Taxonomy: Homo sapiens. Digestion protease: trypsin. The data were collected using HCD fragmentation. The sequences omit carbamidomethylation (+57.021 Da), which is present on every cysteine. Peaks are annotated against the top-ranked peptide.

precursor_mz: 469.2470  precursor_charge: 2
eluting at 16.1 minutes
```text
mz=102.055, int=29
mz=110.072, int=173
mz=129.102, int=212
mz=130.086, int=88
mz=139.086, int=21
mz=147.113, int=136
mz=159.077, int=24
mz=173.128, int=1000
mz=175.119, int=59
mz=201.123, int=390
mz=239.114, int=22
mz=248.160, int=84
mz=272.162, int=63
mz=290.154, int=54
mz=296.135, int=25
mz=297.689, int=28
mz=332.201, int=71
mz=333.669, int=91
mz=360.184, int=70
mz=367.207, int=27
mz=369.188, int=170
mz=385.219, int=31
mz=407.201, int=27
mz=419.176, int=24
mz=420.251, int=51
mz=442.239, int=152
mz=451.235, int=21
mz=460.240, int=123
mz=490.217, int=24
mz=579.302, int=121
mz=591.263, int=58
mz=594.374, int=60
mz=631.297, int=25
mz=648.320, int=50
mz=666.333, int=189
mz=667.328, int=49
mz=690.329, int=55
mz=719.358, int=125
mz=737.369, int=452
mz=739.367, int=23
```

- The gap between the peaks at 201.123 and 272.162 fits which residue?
  The gap is 71.039, which matches alanine (A), residue mass 71.037.

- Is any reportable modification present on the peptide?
  Nope.

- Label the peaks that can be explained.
  147.113 = y1, 248.160 = y2, 385.219 = y3, 442.239 = y4, 579.302 = y5, 290.154 = y5(2+), 666.333 = y6, 333.669 = y6(2+), 737.369 = y7, 369.188 = y7(2+), 201.123 = b2, 272.162 = b3, 690.329 = b7, 129.102 = y1-18, 130.086 = y1-17, 367.207 = y3-18, 648.320 = y6-18, 719.358 = y7-18, 360.184 = y7-18(2+), 173.128 = a2, 460.240 = precursor-18(2+), 159.077 = internal AS, 239.114 = internal HT, 296.135 = internal ASH, 419.176 = internal SHGH, 110.072 = imm H

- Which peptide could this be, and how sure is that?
  1. SLASHGHTK, 99%

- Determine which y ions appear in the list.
  y1, y2, y3, y4, y5, y6 and y7.

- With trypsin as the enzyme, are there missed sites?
  The peptide contains none.